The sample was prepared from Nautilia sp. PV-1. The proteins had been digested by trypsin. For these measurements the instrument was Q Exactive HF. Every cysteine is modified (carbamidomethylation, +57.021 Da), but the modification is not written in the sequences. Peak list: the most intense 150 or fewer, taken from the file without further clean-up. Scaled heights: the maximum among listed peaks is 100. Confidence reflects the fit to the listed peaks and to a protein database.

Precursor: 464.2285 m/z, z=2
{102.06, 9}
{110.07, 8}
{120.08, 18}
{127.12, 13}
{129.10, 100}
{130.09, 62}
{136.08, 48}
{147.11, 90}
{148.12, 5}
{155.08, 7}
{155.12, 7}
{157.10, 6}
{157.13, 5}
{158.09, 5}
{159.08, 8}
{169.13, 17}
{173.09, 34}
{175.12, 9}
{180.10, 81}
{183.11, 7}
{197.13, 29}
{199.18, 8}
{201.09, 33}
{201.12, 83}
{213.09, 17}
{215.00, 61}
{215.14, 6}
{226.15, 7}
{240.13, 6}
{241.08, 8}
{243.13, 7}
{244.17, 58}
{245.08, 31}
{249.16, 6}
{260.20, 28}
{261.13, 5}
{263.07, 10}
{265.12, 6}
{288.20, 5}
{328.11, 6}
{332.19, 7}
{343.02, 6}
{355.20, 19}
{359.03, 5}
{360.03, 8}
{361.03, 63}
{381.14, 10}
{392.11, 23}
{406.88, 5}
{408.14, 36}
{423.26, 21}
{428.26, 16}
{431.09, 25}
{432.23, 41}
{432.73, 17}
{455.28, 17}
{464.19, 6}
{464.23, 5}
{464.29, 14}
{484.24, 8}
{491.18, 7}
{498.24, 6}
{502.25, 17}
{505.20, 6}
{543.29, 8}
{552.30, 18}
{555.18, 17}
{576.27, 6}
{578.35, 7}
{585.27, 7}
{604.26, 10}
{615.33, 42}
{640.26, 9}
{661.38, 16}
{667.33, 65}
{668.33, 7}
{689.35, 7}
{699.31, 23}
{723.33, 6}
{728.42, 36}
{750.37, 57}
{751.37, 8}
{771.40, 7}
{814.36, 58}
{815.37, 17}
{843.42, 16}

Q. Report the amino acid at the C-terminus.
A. Lysine, i.e. K.

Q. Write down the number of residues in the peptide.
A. Peptide length = 7 residues.

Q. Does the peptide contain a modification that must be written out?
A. Yes, it is modified: oxidation on M2.

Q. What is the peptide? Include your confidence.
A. LM[Oxidation]DEYIK
Est. probability: 99%
Other candidates: none

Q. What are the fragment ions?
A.
102.06  E immonium
129.10  y1-H2O
130.09  y1-NH3
136.08  Y immonium
147.11  y1
148.12  y1 13C
197.13  b2-CH4SO
260.20  y2
261.13  b2
392.11  internal-M[Oxidation]DE
408.14  internal-DEY
423.26  y3
432.23  precursor-CH4SO++
432.73  precursor-CH4SO++ 13C
464.23  precursor++
505.20  b4
552.30  y4
555.18  internal-M[Oxidation]DEY
604.26  b5-CH4SO
667.33  y5
668.33  y5 13C
750.37  y6-CH4SO
751.37  y6-CH4SO 13C
814.36  y6
815.37  y6 13C